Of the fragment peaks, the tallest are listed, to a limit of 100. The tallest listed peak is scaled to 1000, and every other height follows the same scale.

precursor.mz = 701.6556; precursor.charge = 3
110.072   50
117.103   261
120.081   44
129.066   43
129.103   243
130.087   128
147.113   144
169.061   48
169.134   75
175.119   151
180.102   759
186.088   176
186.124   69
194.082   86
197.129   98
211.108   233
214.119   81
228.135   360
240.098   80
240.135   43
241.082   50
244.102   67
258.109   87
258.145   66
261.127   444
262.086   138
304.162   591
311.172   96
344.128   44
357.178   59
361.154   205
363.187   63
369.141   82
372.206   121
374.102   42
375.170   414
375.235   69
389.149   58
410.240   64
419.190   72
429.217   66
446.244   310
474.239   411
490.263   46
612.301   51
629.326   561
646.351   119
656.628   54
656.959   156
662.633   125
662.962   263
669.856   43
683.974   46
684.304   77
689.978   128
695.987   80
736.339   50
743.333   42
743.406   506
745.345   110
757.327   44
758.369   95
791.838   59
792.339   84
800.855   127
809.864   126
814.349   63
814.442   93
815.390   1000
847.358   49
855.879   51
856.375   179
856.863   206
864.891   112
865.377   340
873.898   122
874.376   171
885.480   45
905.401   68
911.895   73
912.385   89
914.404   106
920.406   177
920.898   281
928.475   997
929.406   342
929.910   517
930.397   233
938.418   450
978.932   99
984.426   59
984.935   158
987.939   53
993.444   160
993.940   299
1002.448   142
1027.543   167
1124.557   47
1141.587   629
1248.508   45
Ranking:
#1 VQEQELKSEFEQNLSEK with a calcium ion in place of two protons (+37.947 Da); the site is not settled (90%)
Protein match: MICOS complex subunit MIC60 (IMMT, Q16891) | Protein positions: 500-516 | Neutral mass: 2101.945 Da
Annotated peaks:
929.910	y15-NH3²⁺
938.418	y15²⁺
228.135	b2
929.406	y15-H2O²⁺
865.377	y14-NH3²⁺
993.940	y16-NH3²⁺
129.103	y1-H2O
211.108	b2-NH3
993.444	y16-H2O²⁺
147.113	y1
1002.448	y16²⁺
130.087	y1-NH3
800.855	y13-H2O²⁺
809.864	y13²⁺
873.898	y14²⁺
864.891	y14-H2O²⁺
745.345	y12²⁺
914.404	b15²⁺
978.932	b16²⁺
695.987	parent-NH3³⁺
905.401	b15-H2O²⁺
258.145	y2-H2O
814.349	b13²⁺
363.187	y3
357.178	b3
736.339	y12-H2O²⁺
1248.508	y10
120.081	immonium F
757.327	b12²⁺

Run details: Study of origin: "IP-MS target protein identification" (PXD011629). Sample conditions: material: SDS-PAGE gel band of immunoprecipitate; treatment: immunoprecipitation with monoclonal antibody; extract: antibody pull-down, in-gel digest. Proteolysis was carried out with trypsin. How were the ions fragmented? By HCD.